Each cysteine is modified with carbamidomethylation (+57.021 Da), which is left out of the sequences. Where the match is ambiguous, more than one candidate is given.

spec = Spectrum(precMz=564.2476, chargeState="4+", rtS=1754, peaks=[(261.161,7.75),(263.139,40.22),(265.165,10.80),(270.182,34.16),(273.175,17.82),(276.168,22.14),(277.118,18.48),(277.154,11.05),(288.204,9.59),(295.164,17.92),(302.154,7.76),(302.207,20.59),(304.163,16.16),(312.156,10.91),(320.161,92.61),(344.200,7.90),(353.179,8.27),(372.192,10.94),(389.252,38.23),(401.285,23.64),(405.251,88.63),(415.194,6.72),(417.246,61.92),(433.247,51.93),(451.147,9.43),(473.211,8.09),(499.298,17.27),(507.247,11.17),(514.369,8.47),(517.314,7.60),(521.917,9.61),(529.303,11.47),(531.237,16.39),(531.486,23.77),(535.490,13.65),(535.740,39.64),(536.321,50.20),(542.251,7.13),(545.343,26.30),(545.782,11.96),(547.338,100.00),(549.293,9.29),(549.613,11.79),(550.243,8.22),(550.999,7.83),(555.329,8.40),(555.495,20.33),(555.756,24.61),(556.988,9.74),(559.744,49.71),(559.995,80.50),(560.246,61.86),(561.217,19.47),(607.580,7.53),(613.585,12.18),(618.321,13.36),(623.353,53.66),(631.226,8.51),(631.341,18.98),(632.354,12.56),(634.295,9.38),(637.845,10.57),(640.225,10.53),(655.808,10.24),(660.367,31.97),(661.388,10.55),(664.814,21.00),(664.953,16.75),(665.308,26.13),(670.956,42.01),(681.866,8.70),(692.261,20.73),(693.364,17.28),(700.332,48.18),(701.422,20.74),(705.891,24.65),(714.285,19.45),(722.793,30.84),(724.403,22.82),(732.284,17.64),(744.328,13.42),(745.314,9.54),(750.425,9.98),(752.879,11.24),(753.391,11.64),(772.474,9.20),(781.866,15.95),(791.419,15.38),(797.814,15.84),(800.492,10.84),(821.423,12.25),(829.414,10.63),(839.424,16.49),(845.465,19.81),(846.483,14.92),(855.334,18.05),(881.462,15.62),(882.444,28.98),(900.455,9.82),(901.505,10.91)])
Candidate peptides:
1. DKSDDMYASIDLAMDKIER and a calcium ion in place of two protons (+37.947 Da), position not fixed by the fragments 90%
Protein: Ribosome hibernation promoting factor (yfiA, Q1DDE8); Protein positions: 65-83; Species: Myxococcus xanthus
Fragment matches: [(559.995, "p-NH3(4+)"), (417.246, "y3"), (560.246, "p-NH3(4+) isotope"), (559.744, "p-H2O(4+)"), (700.332, "y12(2+)"), (670.956, "y17(3+)"), (660.367, "y5"), (545.343, "y4"), (555.756, "y9-H2O(2+)"), (664.814, "y11(2+)"), (692.261, "b6"), (561.217, "b5"), (855.334, "b7"), (273.175, "y4(2+)"), (732.284, "b13(2+)"), (304.163, "y2"), (781.866, "y13(2+)"), (797.814, "b14(2+)"), (791.419, "y6"), (535.490, "y18(4+)"), (640.225, "b11(2+)"), (655.808, "y11-H2O(2+)"), (631.226, "b11-H2O(2+)")]

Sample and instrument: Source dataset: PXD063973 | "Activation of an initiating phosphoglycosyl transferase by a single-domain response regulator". This sample is of Myxococcus xanthus DK 1622 origin. Sample details: strain: DK1622 background; material: cells. The enzyme used for digestion was trypsin. The fragmentation method was HCD, and the measurements were made on Orbitrap Exploris 480.